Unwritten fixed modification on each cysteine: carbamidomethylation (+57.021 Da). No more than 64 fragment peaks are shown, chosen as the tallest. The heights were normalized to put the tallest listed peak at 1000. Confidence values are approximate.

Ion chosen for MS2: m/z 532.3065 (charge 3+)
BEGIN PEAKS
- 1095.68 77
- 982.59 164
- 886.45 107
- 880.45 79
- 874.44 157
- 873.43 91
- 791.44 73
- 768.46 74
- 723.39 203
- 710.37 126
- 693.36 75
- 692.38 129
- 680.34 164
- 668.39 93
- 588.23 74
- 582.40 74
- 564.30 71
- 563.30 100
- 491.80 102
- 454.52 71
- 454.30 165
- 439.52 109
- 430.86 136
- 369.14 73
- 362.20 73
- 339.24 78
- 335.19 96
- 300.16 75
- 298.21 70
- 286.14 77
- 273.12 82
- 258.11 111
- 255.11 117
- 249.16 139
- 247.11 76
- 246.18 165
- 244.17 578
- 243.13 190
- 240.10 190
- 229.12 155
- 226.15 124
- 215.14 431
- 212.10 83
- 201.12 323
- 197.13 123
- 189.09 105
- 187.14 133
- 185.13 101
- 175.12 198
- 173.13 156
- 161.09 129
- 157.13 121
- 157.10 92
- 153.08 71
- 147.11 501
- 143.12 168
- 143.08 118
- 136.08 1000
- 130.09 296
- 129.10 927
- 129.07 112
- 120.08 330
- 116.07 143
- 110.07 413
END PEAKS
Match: IEQELGTEIKPIPK (confident)
Modified residues: none; Formula: C72H123N17O23; Calculated monoisotopic mass: 1593.8978 Da; Precursor error: -0.1 ppm; Share of listed intensity explained: 34%; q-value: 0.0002; Species: Tenebrio molitor; Observed mass: 1593.898 Da
Fragment matches:
y1	147.11
y2	244.17
y4	454.30
y5	582.40
y9	982.59
y9++	491.80
y10	1095.68
b2	243.13
y1-H2O	129.10
y1-NH3	130.09
y2-H2O	226.15
y3-H2O	339.24
a2	215.14

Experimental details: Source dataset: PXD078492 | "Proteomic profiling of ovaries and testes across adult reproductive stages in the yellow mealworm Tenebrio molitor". Material from Tenebrio molitor was analysed. The sample: material: ovary; time: 1 days post-eclosion. Proteolytic enzyme: trypsin. Instrument: Q Exactive HF; fragmentation: HCD.